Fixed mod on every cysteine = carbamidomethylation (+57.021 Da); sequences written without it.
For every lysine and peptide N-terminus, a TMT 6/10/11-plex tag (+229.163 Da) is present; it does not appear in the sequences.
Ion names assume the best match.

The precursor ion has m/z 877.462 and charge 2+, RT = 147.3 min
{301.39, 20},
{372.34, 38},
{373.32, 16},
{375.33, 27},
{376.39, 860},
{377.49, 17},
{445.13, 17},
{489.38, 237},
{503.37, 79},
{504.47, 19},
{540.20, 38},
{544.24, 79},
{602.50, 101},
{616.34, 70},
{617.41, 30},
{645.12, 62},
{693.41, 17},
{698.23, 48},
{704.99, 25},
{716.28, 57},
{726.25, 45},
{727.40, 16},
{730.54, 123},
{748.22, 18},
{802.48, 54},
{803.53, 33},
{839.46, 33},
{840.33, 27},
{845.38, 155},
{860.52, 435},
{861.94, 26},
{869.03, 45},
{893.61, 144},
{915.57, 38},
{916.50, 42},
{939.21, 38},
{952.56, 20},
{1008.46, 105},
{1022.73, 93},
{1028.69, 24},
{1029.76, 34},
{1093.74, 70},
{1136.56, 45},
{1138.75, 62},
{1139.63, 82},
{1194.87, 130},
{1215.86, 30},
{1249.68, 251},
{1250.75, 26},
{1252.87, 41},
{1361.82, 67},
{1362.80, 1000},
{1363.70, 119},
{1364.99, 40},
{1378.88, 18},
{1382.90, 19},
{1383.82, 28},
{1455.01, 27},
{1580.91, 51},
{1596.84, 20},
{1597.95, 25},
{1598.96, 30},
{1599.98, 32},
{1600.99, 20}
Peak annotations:
| m/z | ion |
|---|---|
| 540.20 | y4 |
| 726.25 | y6 +GE |
| 839.46 | y7 +L |
| 1138.75 | y9 +WI |
| 301.39 | b1 +A |
| 372.34 | b2 +A |
| 503.37 | b3 +M |
| 616.34 | b4 +I |
| 802.48 | b5 +W |
| 915.57 | b6 +I |
| 1028.69 | b7 +L |
| 504.47 | b3 iso1 |
| 617.41 | b4 iso1 |
| 727.40 | y6 iso1 |
| 803.53 | b5 iso1 |
Call: AAMIWILGEYSDR [strong]
PTMs: only the fixed ones; Chemical formula: C77[13C]4H125N18[15N]O22S; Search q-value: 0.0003; Protein match: Adaptor protein complex 1/2 (AP-1/2) (PAPYR_2423, A0ABQ8UQC8); Protein positions: 447-459; Precursor neutral mass: 1752.909 Da; Stretches of unproven order: G8-E9, Y10-R13

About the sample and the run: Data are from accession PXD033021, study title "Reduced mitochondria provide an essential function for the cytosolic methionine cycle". Species: Paratrimastix pyriformis. The sample: material: cells; tmt channels: differential centrifugation subcellular fractions (LOPIT). Protein cleavage by trypsin. Instrument and fragmentation method: Orbitrap Fusion, CID. Fragment masses are of low resolution, good to about 0.5 m/z.